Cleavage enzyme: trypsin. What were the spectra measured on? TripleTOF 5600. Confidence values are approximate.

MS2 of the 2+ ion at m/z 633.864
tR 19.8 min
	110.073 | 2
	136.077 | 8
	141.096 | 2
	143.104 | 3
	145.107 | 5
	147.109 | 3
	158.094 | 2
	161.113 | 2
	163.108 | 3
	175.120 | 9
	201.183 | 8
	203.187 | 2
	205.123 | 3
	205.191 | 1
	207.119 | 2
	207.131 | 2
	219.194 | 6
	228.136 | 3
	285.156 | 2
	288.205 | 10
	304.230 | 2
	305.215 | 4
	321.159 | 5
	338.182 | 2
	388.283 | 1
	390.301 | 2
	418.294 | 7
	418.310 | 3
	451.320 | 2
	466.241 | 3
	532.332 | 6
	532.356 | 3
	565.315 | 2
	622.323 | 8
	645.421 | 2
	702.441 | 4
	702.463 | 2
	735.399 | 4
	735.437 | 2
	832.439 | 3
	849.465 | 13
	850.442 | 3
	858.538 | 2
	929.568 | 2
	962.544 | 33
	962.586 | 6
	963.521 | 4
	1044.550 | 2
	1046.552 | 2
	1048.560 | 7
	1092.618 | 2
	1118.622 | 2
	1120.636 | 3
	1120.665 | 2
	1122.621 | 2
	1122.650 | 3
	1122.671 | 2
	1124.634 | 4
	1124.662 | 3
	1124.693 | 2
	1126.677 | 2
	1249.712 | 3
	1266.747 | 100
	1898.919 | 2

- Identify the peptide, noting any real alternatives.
  (itraq8)-LNLGVGAYR (firm)

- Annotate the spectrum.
  136.077,immonium Y
158.094,y1-NH3
175.120,y1
285.156,int NLG
321.159,y2-NH3
338.182,y2
390.301,a1
418.294,b1
466.241,y4
532.332,b2
565.315,y5
622.323,y6
645.421,b3
702.441,b4
832.439,y8-NH3
849.465,y8
858.538,b6
929.568,b7
1092.618,b8
1266.747,p